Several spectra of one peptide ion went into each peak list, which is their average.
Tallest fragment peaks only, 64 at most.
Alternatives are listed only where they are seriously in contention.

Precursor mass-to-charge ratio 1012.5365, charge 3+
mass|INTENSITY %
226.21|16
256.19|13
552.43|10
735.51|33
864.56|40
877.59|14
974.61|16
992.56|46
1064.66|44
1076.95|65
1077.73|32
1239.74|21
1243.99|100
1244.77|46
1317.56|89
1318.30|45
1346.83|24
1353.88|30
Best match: FALAFYGNPTRPQLIALVAQEEVTSSGR
Confidence in the match: 0.90
Theoretical neutral mass: 3034.5876 Da; Cleavages seen: 7 of 27; Residues whose order the peaks leave open: F1-A4, Y6-N8, P9-I15, A16-A19, E22-R28
Peak assignments:
735.51	y7
864.56	y8
974.61	y9-H2O
992.56	y9
1064.66	b10-H2O
1076.95	y20^2
1243.99	y23^2
1317.56	y24^2
1346.83	y13

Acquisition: Sample source (organism): Zea mays. Precursors were fragmented using HCD. The fragment scans are low resolution (about ±0.5 m/z).